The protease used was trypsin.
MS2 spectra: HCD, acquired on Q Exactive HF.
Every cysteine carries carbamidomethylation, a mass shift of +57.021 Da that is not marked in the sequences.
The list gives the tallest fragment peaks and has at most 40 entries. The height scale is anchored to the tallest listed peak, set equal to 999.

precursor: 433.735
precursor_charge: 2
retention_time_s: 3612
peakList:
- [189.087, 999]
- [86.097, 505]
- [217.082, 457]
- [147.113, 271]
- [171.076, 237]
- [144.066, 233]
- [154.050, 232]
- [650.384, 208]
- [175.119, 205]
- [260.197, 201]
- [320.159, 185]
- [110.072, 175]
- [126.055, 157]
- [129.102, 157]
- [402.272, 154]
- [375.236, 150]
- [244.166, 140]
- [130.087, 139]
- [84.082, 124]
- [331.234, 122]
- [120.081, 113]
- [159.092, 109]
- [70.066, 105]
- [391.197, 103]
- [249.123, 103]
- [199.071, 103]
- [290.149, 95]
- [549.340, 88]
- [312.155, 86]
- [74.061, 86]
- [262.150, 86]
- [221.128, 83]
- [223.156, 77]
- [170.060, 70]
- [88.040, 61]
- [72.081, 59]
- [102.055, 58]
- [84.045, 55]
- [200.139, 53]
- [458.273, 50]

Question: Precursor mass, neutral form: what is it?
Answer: (m/z − 1.00728) × 2 = 865.455 Da.

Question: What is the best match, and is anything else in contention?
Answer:
1. SETFAALK 0.99

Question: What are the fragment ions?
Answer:
ion	m/z
imm T	74.061
imm E-18	84.045
imm K-17	84.082
imm L/I	86.097
imm E	102.055
imm F	120.081
y1-18	129.102
y1-17	130.087
y1	147.113
a2	189.087
b2-18	199.071
b2	217.082
int(TF-28)	221.128
int(TF)	249.123
y2	260.197
int(FAA)	290.149
int(TFA)	320.159
y3	331.234
int(TFAA)	391.197
y4	402.272
y5	549.340
y6	650.384

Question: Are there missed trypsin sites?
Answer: No site was missed.

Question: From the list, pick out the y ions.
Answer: y1, y2, y3, y4, y5 and y6.

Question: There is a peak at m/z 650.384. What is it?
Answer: m/z 650.384 = y6; the last 6 residues (TFAALK), charge 1+.